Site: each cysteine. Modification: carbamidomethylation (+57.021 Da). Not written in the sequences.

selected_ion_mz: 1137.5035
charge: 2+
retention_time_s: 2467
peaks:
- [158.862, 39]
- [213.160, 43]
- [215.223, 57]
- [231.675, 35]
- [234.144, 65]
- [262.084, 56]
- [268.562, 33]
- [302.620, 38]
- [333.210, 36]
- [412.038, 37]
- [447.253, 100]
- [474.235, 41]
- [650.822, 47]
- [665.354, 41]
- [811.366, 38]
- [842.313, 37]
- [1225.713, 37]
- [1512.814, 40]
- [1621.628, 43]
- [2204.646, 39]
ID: LVNM[+15.9949]YQENDQNDEAFNVSK 90%
Calculated mass: 2272.9906 Da | Intensity explained: 36% | Cleavages seen: 6 of 18 | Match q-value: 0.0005 | Source protein: Nephrocystin 3-like N-terminal domain-containing protein (ASPBRDRAFT_162737, A0A1L9U5M6) | Taxon: Aspergillus brasiliensis | Observed mass: 2272.992 Da | Residues whose order the peaks leave open: L1-V2, N3-M4, Y5-E13, A14-F15, S18-K19
Interpreted peaks: 447.25 y4, 234.14 y2, 213.16 b2, 474.24 b4, 665.35 y6, 333.21 y3

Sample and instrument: Sample from Aspergillus brasiliensis CBS 101740. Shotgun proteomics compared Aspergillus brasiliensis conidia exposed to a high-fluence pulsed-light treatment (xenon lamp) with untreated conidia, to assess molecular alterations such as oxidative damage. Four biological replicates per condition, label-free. Recorded for this sample: strain: CBS 101740; material: conidia; treatment: pulsed light; dose: 1.24 J/cm2. Protein cleavage by trypsin. Data were collected on Q Exactive HF.